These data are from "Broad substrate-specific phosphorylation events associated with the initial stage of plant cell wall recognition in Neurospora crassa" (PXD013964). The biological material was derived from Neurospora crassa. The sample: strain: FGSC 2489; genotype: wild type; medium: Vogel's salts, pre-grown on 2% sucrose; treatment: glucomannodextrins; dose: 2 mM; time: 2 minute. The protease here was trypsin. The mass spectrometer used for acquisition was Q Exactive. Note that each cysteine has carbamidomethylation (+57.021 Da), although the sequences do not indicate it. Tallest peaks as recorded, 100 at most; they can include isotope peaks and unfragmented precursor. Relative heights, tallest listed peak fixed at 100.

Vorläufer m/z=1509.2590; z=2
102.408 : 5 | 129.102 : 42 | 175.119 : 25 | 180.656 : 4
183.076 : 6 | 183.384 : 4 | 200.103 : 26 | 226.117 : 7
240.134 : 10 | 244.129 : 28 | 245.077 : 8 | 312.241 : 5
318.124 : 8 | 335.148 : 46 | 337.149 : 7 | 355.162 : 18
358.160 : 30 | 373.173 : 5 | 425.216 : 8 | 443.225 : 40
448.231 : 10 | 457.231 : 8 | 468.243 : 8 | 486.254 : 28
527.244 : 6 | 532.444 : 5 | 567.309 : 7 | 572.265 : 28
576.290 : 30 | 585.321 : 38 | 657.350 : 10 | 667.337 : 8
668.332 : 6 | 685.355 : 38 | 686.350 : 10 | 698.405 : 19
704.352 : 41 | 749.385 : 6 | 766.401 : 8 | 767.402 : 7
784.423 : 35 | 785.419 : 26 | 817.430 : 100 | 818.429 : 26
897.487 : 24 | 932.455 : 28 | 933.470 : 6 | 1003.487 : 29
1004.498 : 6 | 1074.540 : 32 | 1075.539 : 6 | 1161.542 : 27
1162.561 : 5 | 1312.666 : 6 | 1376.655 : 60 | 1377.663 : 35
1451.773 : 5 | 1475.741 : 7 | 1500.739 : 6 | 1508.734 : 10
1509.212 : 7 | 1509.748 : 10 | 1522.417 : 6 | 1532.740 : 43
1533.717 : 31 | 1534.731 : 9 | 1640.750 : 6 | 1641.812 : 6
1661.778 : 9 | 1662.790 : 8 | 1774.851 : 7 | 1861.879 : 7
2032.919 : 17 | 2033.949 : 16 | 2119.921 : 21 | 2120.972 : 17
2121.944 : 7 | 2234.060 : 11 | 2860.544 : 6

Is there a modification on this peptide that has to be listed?
Yes. Modification entry: deamidation on N11.

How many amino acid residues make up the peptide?
Residues: 28.

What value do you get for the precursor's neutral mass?
Mass (neutral) 3016.503 Da, computed as (m/z − 1.00728) × 2.

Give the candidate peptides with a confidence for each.
* AQKDELVLSGN[Deamidated]SLEGVSQSAADIQQICR	highly likely, 95%

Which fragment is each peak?
y6 817.430
y12 1376.655
y2 335.148
y14 1532.740
y5 704.352
b4 443.225
b6 685.355
y12 isotope 1377.663
b7 784.423
y9 1074.540
internal DEL 358.160
y4 576.290
y8 1003.487
y7 932.455
internal KDEL 486.254
internal KD 244.129
b5 572.265
y10 1161.542
y6 isotope 818.429
b2 200.103
y1 175.119
b8 897.487
internal KDE-18 355.162
y20 2120.972
y19 2033.949
y21 2234.060
a6 657.350
y3 448.231
y15 1661.778
b7-18 766.401
b6-18 667.337
internal DE 245.077
y15 isotope 1662.790
b4-18 425.216
y2-17 318.124
b7-18 isotope 767.402
y17 1861.879
y16 1774.851
y13 1475.741
prec-17^2+ 1500.739
b16 1641.812
b2-17 183.076
b6-17 668.332
y8 isotope 1004.498
y9 isotope 1075.539
internal KDE 373.173

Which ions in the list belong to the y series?
y1, y2, y3, y4, y5, y6, y7, y8, y9, y10, y12, y13, y14, y15, y16, y17, y19, y20 and y21.